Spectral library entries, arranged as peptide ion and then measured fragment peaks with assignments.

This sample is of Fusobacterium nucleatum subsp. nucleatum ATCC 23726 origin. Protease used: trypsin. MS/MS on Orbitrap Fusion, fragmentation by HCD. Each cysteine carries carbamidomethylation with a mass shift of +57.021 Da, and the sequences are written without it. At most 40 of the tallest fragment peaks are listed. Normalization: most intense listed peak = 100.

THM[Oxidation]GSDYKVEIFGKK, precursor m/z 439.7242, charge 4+
147.113	64	y1
167.084	31	?
173.419	23	?
173.456	56	?
175.119	21	?
185.093	12	?
186.124	70	internal GK
195.087	23	?
197.128	16	?
201.123	24	internal VE-CO
221.104	15	b2-H2O
222.088	18	b4 2+
229.120	25	internal VE
233.096	15	?
239.115	95	b2
275.139	13	?
275.211	20	y2
292.168	13	internal YK
322.154	15	b3-CH4SO
332.231	83	y3
333.204	15	?
379.187	11	?
402.246	21	?
408.232	59	?
421.210	34	?
479.300	100	y4
517.276	56	?
518.271	37	?
520.277	20	internal YKVE
581.235	19	b6-CH4SO
582.758	12	b10 2+
592.381	23	y5
616.341	33	?
645.230	25	b6
715.344	11	?
721.425	26	y6
744.291	12	?
808.297	27	b7
820.498	25	y7
825.332	17	?
Estimated probability: 0.99

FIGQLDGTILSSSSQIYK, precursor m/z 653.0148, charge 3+
173.415	18	?
173.451	92	?
186.088	22	internal GQ
233.165	46	a2
261.160	21	b2
263.069	12	?
299.174	10	internal IGQ
303.130	9	internal SSQ
310.177	27	y2
376.157	21	?
414.199	9	internal GQLD
423.260	15	y3
475.222	10	?
485.227	8	?
554.250	12	?
572.277	12	?
590.282	15	?
638.359	18	y5
639.354	10	?
685.341	9	?
701.347	14	?
718.388	31	?
719.382	16	?
725.379	30	y6
726.392	12	?
798.399	11	?
812.422	40	y7
814.415	44	b8-H2O
831.459	11	?
832.430	18	b8
863.441	9	?
882.424	8	y8-NH3
899.452	100	y8
901.469	9	?
927.512	16	b9-H2O
928.492	9	b9-NH3
945.535	8	?
946.510	8	?
1012.527	38	y9
1014.539	9	?
Estimated probability: 0.99